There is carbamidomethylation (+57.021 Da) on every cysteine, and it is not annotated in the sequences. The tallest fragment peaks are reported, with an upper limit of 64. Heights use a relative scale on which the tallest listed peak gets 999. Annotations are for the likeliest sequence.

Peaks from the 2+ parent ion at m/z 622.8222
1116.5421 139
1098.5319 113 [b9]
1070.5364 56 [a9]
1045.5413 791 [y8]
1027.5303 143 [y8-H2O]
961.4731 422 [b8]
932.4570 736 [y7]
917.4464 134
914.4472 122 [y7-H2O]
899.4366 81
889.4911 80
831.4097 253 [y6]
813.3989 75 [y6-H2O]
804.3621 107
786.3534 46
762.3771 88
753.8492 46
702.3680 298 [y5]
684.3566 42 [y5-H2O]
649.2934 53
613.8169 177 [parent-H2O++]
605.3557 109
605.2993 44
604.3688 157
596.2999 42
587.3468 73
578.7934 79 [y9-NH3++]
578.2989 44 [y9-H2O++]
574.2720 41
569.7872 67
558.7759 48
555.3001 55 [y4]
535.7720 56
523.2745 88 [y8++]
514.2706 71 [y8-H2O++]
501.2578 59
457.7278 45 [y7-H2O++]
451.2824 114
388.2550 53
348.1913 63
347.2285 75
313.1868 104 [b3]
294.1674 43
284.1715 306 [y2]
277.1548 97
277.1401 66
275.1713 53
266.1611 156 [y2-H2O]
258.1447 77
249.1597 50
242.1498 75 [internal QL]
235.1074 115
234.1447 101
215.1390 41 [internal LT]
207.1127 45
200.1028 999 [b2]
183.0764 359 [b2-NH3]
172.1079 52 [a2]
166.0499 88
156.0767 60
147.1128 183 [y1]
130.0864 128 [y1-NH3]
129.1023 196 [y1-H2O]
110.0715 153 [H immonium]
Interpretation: AQLTEFRDHK (confidence 0.99)
Modifications: none
Formula: C54H85N17O17
Theoretical neutral mass: 1243.6309 Da
Intensity explained: 71%
Bonds covered: 7 of 9
Protein match: Origin recognition complex subunit 2 (ORC2, Q13416)
Location: 534-543
Organism: Homo sapiens
Residues the ladder does not order: A1-Q2, R7-D8

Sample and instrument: The sample was obtained from Homo sapiens. Sample conditions: strain: HEK293; material: cells; extract: total proteome; method: SILAC labelling; fraction: 03. enzyme=trypsin. Fragmentation by HCD.